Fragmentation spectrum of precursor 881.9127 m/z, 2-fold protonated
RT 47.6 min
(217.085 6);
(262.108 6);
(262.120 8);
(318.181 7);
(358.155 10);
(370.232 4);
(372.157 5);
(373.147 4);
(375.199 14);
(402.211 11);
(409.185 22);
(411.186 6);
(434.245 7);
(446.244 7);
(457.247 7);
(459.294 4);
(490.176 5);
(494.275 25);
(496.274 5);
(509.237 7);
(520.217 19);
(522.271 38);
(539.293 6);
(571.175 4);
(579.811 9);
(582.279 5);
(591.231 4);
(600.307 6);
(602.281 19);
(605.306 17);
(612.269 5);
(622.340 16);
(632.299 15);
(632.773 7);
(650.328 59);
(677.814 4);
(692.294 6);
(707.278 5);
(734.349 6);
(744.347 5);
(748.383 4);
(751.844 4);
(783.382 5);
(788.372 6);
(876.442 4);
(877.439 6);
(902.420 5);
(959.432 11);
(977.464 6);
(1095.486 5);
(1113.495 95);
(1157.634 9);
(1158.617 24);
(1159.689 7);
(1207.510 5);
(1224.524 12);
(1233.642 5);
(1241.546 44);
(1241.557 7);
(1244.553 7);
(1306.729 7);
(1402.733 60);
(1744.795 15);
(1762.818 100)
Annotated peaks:
402.211 y3
1113.495 y11
1241.557 y12
677.814 y13^2
262.120 b3
409.185 b4
522.271 b5
650.328 b6
1095.486 y11-18
1224.524 y12-17
612.269 y12-18^2
959.432 b9-17
1244.553 b13-18
494.275 a5
1762.818 precursor
318.181 internal GFI
Candidate: GFGFIQPDNGGGDVFVH (85%)
Molecular formula: C81H111N21O24
Calculated mass: 1761.8111 Da
Matched intensity: 47%
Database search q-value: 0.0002
Measured neutral mass: 1761.811 Da
Peptide ends: one end was not made by the enzyme
Stretches of unproven order: G1-G3, P7-V14, F15-H17

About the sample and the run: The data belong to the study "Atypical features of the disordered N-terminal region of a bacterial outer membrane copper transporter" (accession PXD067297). Origin (species): Caulobacter vibrioides NA1000. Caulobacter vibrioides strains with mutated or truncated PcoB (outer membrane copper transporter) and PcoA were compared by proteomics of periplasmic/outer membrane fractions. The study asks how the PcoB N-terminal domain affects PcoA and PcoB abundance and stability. enzyme=trypsin. Source instrument: timsTOF Pro.